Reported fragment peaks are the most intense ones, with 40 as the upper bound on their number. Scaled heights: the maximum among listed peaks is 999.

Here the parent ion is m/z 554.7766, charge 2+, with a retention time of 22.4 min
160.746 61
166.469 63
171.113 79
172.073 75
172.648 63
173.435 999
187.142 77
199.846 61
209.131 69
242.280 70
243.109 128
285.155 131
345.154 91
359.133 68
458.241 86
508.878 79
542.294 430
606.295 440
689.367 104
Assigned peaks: 606.30 y6, 171.11 b2 +LG, 285.16 b3 +N, 542.29 y6-CH4SO, 689.37 y7-CH4SO, 243.11 GNA internal
Assignment: LGNAFPGGM[Oxidation]TK - 0.90
Modifications: oxidation on M9
Calculated mass: 1107.5383 Da
Precursor error: +0.3 ppm
Intensity explained: 41%
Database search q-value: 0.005
Species: Clostridioides difficile
Precursor neutral mass: 1107.539 Da

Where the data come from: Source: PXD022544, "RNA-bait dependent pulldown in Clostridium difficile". Taxon: Clostridioides difficile 630. Sample details: strain: 630; material: cell lysate; extract: RNA-bait pull-down eluate (streptavidin beads). Digested with trypsin. Instrument and fragmentation method: Orbitrap Fusion, HCD.